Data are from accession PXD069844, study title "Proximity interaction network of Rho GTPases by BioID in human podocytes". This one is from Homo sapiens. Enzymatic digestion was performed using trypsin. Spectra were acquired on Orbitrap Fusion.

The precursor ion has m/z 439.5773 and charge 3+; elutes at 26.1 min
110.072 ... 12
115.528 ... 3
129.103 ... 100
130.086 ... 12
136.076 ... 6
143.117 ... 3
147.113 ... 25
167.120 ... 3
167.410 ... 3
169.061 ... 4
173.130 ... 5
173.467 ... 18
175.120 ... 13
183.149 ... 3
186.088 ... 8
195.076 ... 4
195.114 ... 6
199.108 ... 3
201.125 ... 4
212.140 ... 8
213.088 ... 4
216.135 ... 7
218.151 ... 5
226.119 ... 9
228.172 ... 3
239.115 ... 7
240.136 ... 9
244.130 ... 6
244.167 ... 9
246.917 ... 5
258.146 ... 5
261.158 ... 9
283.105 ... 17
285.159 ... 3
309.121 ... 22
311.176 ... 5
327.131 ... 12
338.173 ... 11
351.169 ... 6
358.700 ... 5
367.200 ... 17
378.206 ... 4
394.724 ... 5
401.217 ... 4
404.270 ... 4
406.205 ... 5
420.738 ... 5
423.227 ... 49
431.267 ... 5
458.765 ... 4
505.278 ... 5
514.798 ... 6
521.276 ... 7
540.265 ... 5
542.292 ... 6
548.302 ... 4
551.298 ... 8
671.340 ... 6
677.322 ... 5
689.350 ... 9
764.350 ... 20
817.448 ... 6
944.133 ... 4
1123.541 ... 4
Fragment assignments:
147.11	y1 +K
261.16	y2 +N
431.27	y4 +GI
689.35	y6 +EE
817.45	y7 +K
458.77	y8^2 +V
551.30	y10^2 +GQ
216.14	b2 +SK
401.22	b4 +GQ
129.10	y1-H2O
130.09	y1-NH3
244.13	y2-NH3
542.29	y5-H2O
671.34	y6-H2O
199.11	b2-NH3
Candidates, best first:
* SKGQVKEEGINK, firm
Modified residues: none; Formula: C55H97N17O20; Monoisotopic mass: 1315.7096 Da; Precursor error: +0.4 ppm; Intensity explained: 35%; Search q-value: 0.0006; Organism: Homo sapiens; Observed mass: 1315.710 Da; Order not fixed by the main ion series: S1-K2, G3-Q4, G9-I10